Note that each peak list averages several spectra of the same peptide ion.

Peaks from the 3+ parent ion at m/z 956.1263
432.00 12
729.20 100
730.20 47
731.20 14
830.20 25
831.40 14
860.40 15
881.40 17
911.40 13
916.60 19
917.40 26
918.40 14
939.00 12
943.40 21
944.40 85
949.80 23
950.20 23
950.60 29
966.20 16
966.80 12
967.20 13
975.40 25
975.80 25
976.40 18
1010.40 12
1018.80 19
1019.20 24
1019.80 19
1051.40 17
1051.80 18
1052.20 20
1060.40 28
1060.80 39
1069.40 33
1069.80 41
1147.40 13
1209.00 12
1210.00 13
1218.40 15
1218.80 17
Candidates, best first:
* LFERPNFDGQTWEVTESTPSIQER (very likely)
Modified residues: none
Theoretical neutral mass: 2865.3570 Da
Matched intensity: 43%
Assigned peaks:
ion	m/z
y_6	729.20
y_6+i	730.20
b_18^2	1069.80
b_18-H2O^2	1060.40
y_8	917.40
b_16^2	975.80
y_7	830.20
precursor-H2O^3	950.20
b_17^2	1018.80
b_21^2	1218.40
b_14^2	860.40
y_8+i	918.40
y_10	1147.40
b_21-H2O^2	1209.00
y_3	432.00

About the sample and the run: The sample was sourced from Danio rerio. Precursor fragmentation: CID. The fragment scans are low resolution (about ±0.5 m/z).